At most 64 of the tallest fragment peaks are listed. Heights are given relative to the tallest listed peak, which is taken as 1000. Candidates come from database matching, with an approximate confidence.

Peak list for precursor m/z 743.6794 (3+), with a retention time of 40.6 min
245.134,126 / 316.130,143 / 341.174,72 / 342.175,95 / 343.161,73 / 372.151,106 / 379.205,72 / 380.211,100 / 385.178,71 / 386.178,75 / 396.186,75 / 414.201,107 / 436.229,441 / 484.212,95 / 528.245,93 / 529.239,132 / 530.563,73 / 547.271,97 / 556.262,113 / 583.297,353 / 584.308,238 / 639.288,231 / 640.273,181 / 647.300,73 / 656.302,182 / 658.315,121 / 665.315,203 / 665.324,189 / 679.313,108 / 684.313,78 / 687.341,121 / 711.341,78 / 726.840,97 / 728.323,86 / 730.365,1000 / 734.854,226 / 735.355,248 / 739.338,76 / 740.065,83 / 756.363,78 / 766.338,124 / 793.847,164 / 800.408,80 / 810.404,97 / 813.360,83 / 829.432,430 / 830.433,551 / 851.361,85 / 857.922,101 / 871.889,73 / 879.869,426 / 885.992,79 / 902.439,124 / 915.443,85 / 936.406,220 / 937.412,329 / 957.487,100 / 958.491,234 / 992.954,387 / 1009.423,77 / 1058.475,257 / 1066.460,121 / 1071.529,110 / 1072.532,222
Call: IMILGDMFELGNESHEEHK
Confidence: 99%
Also possible: -
PTMs: none | Molecular formula: C96H149N25O32S2 | Bonds covered: 11 of 18 | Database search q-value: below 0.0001
Fragment assignments: y5 679.31; y6 766.34; y8 1009.42; y9 1066.46; y12++ 728.32; y13++ 793.85; y14++ 851.36; y15++ 879.87; y16++ 936.41; y17++ 992.95; y18++ 1058.48; b2 245.13; y3-NH3 396.19
Likely interfering peptide: GVADANQVFFGFGR, 2+, precursor 742.87. Ions: b4 343.16; y3 379.21; y4 436.23; y5 583.30; y6 730.37; y7 829.43; b9 902.44; y8 957.49; y9 1071.53

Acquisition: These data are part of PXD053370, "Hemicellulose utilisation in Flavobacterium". Species: Flavobacterium sp. F52. Sample details: strain: DSM2064 (UW101); material: whole cells; medium: minimal A medium with xyloglucan. The protein sample was treated with trypsin for digestion. Spectra from Orbitrap Fusion.